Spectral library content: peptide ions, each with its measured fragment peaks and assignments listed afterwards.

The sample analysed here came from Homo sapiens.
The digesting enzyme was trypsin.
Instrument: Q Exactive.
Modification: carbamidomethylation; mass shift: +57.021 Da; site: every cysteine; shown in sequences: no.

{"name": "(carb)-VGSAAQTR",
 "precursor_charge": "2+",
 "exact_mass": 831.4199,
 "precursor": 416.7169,
 "peaks": [[143.082, 2, "b1"], [159.076, 1, "internal-SA"], [175.119, 3, "y1"], [185.165, 1], [200.103, 1, "b2"], [215.139, 1], [259.140, 1, "a3"], [269.124, 1, "b3-H2O"], [276.168, 1, "y2"], [287.135, 1, "b3"], [288.203, 2], [336.675, 1, "y7-H2O^2+"], [399.235, 3], [404.227, 4, "y3"], [407.230, 2], [475.263, 18, "y4"], [546.300, 14, "y5"], [633.332, 17, "y6"], [672.341, 17, "y7-H2O"], [690.353, 100, "y7"]]}
Reliability: 85%

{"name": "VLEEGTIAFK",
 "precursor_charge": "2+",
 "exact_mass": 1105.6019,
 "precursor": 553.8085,
 "peaks": [[147.113, 1, "y1"], [185.165, 14, "a2"], [213.160, 5, "b2"], [215.139, 2, "internal-TI"], [243.134, 3, "internal-LE"], [251.150, 1], [294.181, 5, "y2"], [365.219, 11, "y3"], [381.140, 3], [383.191, 2], [399.151, 4], [454.228, 2], [466.228, 2], [472.247, 2], [478.303, 7, "y4"], [484.239, 1], [494.225, 3], [512.235, 4], [583.273, 7], [601.288, 4], [636.372, 19, "y6"], [747.400, 8, "y7-H2O"], [765.414, 37, "y7"], [876.446, 24, "y8-H2O"], [894.456, 100, "y8"], [1007.538, 28, "y9"]]}
Reliability: 99%

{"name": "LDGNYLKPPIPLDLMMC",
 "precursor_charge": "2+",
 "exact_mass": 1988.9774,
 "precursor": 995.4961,
 "peaks": [[129.102, 3], [156.077, 2], [179.048, 10, "y1"], [229.118, 2, "b2"], [235.118, 7], [253.129, 10], [256.092, 2], [287.097, 4, "internal-DGN"], [308.196, 7, "internal-PPI"], [310.088, 18, "y2"], [326.171, 30, "internal-PLD"], [335.135, 2, "internal-GNY"], [355.160, 2], [384.149, 2], [391.271, 3], [400.183, 3, "b4"], [403.200, 3], [411.259, 4], [412.181, 3], [431.194, 4], [436.292, 4, "internal-LKPP"], [439.256, 13, "internal-IPLD"], [441.129, 3, "y3"], [450.162, 7, "internal-DGNY"], [518.223, 15], [518.336, 4, "internal-PPIPL"], [528.212, 5], [535.247, 5, "a5"], [546.221, 12, "b5-NH3"], [563.245, 14, "b5"], [570.297, 21, "internal-PLDLM"], [631.311, 9], [633.361, 42, "internal-PPIPLD"], [659.306, 9, "b6-NH3"], [874.545, 23], [879.378, 48, "y7"], [1111.610, 100, "b10"], [1186.567, 80, "y10"]]}
Reliability: 99%

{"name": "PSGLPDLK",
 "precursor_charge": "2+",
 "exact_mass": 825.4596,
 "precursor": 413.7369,
 "peaks": [[129.102, 4, "y1-H2O"], [130.086, 2, "y1-NH3"], [147.113, 5, "y1"], [157.097, 4, "a2"], [185.092, 3, "b2"], [213.087, 9, "internal-PD"], [224.103, 3, "b3-H2O"], [230.114, 2], [242.113, 11, "b3"], [242.186, 3, "y2-H2O"], [258.144, 3, "internal-SGL"], [260.197, 25, "y2"], [298.176, 1], [327.203, 17, "a4"], [355.198, 11, "b4"], [375.225, 2, "y3"], [386.184, 1], [454.267, 7, "y4-H2O"], [472.277, 61, "y4"], [555.315, 4], [567.277, 6, "b6"], [642.381, 23, "y6"], [729.413, 100, "y7"]]}
Reliability: 99%